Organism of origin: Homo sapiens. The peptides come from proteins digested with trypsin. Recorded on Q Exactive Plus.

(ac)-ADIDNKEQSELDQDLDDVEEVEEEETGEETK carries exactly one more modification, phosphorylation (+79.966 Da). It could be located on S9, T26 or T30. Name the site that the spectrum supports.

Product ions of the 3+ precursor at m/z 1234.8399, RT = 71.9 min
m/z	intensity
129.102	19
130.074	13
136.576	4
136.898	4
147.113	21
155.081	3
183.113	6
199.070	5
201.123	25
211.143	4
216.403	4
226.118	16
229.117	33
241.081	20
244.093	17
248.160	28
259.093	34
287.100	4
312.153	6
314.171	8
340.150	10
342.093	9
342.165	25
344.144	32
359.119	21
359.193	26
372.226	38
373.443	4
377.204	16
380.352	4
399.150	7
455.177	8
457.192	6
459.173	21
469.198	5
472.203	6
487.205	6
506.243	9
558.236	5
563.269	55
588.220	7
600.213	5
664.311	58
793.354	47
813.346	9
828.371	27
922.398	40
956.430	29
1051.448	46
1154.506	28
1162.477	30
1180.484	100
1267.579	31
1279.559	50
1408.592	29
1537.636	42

It is S9, and not T26, that fits y6 at 664.311, y10 at 1180.484 and y11 at 1279.559. The observation of y5 at 563.269, y6 at 664.311 and y10 at 1180.484 is consistent with S9 and inconsistent with T30. Site = S9; peptide = (ac)-ADIDNKEQS(ph)ELDQDLDDVEEVEEEETGEETK.

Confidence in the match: high
Interpreted peaks: 147.113 (y1 +K); 248.160 (y2 +T); 377.204 (y3 +E); 506.243 (y4 +E); 563.269 (y5 +G); 664.311 (y6 +T); 793.354 (y7 +E); 922.398 (y8 +E); 1051.448 (y9 +E); 1180.484 (y10 +E); 1279.559 (y11 +V); 1408.592 (y12 +E); 1537.636 (y13 +E); 342.165 (b3 +(ac)-ADI); 457.192 (b4 +D); 828.371 (b7 +NKE); 956.430 (b8 +Q); 129.102 (y1-H2O); 359.193 (y3-H2O); 1162.477 (y10-H2O); 1267.579 (b11-H3PO4); 813.346 (b14-H3PO4++); 314.171 (a3); 201.123 (int. DI-CO); 229.117 (int. DI); 241.081 (int. EE-H2O); 244.093 (int. DQ); 259.093 (int. EE); 344.144 (int. DID); 359.119 (int. DQD); 459.173 (int. DLDD); 472.203 (int. LDQD); 487.205 (int. EEVE)